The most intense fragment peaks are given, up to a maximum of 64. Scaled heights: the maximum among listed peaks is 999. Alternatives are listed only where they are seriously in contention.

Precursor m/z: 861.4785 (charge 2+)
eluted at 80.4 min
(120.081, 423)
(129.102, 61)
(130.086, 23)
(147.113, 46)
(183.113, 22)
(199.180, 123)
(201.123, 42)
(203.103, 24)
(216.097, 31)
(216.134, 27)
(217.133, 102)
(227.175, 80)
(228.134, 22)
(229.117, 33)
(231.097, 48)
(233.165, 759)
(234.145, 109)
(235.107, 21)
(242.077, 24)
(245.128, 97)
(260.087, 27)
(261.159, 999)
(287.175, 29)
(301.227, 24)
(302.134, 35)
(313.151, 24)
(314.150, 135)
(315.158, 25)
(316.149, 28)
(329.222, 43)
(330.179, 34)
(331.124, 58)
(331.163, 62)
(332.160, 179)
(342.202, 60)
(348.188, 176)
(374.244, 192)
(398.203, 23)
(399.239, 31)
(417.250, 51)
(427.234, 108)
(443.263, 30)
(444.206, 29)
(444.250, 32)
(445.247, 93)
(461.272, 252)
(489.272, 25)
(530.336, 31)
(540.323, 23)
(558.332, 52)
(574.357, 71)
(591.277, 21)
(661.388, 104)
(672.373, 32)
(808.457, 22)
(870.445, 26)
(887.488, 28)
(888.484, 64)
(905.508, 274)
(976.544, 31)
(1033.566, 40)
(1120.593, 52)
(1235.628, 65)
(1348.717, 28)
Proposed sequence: LFLLDSGAPFSILNSK
Estimated confidence: 0.99
Modified residues: none; Elemental formula: C81H128N18O23; Theoretical neutral mass: 1720.9400 Da; Mass error: +1.4 ppm; Matched intensity: 90%; Backbone bonds with an ion: 14 of 15; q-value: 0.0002; Order not shown by the fragments: L1-F2
Ions assigned:
Imm-F: 120.08
y1-H2O: 129.10
y1-NH3: 130.09
y1: 147.11
SI-H2O internal: 183.11
LL-CO internal: 199.18
SI internal: 201.12
SGA internal: 216.10
y2-H2O: 216.13
PF-CO internal: 217.13
LL internal: 227.18
LN internal: 228.13
LD internal: 229.12
a2: 233.17
y2: 234.15
FS internal: 235.11
DSG-H2O internal: 242.08
PF internal: 245.13
DSG internal: 260.09
b2: 261.16
SGAP internal: 313.15
PFS-H2O internal: 314.15
LDS internal: 316.15
y3-H2O: 330.18
DSGA internal: 331.12
y3-NH3: 331.16
PFS internal: 332.16
LLD internal: 342.20
y3: 348.19
b3: 374.24
y4-H2O: 443.26
y4-NH3: 444.25
PFSI internal: 445.25
y4: 461.27
FLLD internal: 489.27
PFSIL internal: 558.33
y5: 574.36
y6: 661.39
PFSILN internal: 672.37
y7: 808.46
y8-NH3: 888.48
y8: 905.51
y9: 976.54
y10: 1033.57
y11: 1120.59
y12: 1235.63
y13: 1348.72

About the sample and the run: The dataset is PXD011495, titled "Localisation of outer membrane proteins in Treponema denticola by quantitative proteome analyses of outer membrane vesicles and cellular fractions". The analysed material came from Treponema denticola ATCC 35405. Recorded for this sample: strain: ATCC 35405. Proteins were digested with trypsin. The data come from Q Exactive.